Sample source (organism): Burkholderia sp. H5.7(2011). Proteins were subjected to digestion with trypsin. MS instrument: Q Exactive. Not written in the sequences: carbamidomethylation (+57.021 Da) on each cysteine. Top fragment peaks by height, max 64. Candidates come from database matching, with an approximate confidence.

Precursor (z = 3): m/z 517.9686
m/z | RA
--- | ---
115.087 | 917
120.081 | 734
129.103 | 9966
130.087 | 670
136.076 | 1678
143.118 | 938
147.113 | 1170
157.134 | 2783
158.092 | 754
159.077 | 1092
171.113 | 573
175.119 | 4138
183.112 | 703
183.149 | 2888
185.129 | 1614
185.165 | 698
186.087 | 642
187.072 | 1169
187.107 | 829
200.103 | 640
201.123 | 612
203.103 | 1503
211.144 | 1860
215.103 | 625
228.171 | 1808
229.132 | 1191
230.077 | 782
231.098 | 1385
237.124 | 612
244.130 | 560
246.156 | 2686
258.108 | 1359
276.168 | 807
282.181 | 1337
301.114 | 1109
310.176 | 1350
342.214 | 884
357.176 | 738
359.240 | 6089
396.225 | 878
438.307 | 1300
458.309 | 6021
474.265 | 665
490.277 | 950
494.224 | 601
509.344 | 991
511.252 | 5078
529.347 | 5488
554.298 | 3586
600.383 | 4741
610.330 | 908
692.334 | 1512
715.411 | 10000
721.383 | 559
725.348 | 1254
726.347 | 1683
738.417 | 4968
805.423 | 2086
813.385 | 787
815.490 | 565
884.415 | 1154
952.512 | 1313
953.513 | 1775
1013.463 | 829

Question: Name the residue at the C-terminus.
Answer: That is arginine (R).

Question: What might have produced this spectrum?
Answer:
* KVPIANDVDAAVIAR (99%)

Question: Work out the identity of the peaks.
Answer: 143.12 AV-CO internal | 157.13 IA-CO internal | 158.09 y1-NH3 | 159.08 DA-CO internal | 171.11 AV internal | 175.12 y1 | 185.13 IA internal | 186.09 AN internal | 187.07 DA internal | 187.11 DV-CO internal | 211.14 b2-NH3 | 215.10 DV internal | 228.17 b2 | 229.13 y2-NH3 | 230.08 ND internal | 246.16 y2 | 258.11 DAA internal | 282.18 PIA internal | 301.11 AND internal | 342.21 y3-NH3 | 357.18 VDAA internal | 359.24 y3 | 396.23 PIAN internal | 438.31 b4 | 458.31 y4 | 509.34 b5 | 511.25 PIAND internal | 529.35 y5 | 600.38 y6 | 715.41 y7 | 721.38 b7-NH3 | 738.42 b7 | 952.51 b9

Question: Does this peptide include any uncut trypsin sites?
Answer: Yes, 1; the enzyme did not cut after K1.